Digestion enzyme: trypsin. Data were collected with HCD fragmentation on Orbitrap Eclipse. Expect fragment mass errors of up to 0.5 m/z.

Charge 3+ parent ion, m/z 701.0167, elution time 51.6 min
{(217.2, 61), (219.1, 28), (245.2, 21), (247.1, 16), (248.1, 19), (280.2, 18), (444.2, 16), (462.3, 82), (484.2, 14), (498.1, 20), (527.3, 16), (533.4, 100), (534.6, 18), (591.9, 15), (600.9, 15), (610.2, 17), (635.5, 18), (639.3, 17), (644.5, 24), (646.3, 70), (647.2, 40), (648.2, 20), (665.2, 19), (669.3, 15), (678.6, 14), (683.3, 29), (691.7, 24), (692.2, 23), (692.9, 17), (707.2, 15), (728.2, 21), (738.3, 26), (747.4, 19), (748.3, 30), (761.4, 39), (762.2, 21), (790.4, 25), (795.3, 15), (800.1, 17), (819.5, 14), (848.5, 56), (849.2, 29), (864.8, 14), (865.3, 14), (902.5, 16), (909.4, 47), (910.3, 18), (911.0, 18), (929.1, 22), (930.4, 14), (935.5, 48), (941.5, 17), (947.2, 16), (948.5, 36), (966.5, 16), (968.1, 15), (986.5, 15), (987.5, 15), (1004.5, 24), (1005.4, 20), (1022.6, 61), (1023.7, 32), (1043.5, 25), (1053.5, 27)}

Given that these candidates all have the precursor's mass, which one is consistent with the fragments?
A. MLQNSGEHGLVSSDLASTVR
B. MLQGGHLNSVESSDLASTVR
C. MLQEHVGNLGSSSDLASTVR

C - MLQEHVGNLGSSSDLASTVR.

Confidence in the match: high
Peak annotations:
217.2	a2
245.2	b2
462.3	y4
484.2	b4-H2O
533.4	y5
639.3	b5
646.3	y6
761.4	y7
762.2	y7 isotope
848.5	y8
909.4	b8
910.3	b8 isotope
929.1	y18++
935.5	y9
1004.5	b9-H2O or y10-H2O
1022.6	y10 or b9